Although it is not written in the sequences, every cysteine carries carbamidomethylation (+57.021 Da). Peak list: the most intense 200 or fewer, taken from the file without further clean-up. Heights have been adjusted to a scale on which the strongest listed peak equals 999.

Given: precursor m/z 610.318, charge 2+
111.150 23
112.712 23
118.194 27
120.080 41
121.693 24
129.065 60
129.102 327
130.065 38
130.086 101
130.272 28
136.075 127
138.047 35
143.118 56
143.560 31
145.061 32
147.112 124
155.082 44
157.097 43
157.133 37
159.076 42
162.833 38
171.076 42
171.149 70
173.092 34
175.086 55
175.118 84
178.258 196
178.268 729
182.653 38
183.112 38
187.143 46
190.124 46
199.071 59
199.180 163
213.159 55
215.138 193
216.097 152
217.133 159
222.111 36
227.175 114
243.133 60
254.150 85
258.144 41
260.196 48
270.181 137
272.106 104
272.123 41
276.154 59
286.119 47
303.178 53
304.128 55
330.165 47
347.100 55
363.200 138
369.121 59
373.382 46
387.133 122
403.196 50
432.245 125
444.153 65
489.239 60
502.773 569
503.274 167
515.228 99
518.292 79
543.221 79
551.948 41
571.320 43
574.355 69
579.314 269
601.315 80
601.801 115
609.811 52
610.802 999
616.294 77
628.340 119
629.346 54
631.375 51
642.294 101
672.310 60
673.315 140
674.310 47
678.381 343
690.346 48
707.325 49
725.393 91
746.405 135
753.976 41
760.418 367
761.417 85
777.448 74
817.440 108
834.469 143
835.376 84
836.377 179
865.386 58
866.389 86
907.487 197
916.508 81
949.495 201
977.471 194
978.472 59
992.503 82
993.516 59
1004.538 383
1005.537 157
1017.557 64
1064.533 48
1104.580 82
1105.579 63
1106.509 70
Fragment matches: 147.112 (y1 +K), 260.196 (y2 +I), 574.355 (y6), 760.418 (y8 +GE), 907.487 (y9 +F), 1004.538 (y10 +P), 502.773 (y10^2), 216.097 (b2 +TN), 129.102 (y1-18), 130.086 (y1-17), 199.071 (b2-17), 601.315 (precursor-18^2), 601.801 (precursor-17^2), 120.080 (Imm-F), 503.274 (y10^2 isotope), 761.417 (y8 isotope), 1005.537 (y10 isotope)
Possible sequences:
* TNPFGESGGIIK (very high, 99%)
Chemical formula: C54H86N14O18
Monoisotopic mass: 1218.6245 Da
Explained intensity: 25%
Cleavages seen: 6 of 11
Stretches of unproven order: T1-N2, G5-E6, S7-I10

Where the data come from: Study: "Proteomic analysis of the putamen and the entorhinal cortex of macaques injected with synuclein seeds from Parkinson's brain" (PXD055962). Protease used: trypsin. Measured on Orbitrap Fusion Lumos (HCD).